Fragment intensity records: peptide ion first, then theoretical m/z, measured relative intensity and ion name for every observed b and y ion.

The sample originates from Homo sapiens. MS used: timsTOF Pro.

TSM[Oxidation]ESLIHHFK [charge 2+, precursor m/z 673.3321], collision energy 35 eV
336.122 100 b3
568.299 95 y4
881.499 59 y7
1010.542 56 y8
1052.483 63 b9

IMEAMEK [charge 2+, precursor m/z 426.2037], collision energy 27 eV
276.155 100 y2
407.196 48 y3
478.233 51 y4
607.276 71 y5
738.316 65 y6

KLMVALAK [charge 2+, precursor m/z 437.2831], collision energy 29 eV
218.150 31 y2
242.186 21 b2
331.234 30 y3
373.227 13 b3
402.271 61 y4
472.295 29 b4
501.340 100 y5
543.332 38 b5
632.380 44 y6
656.416 44 b6
727.453 19 b7
745.464 98 y7

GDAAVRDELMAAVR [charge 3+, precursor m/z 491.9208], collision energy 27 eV
345.224 36 y3
416.262 62 y4
530.782 64 y9++
547.302 25 y5
580.316 87 y10++
615.835 82 y11++
651.353 100 y12++
660.386 26 y6
685.326 45 b7
789.429 48 y7
814.369 77 b8
904.456 29 y8
927.453 18 b9
1058.494 32 b10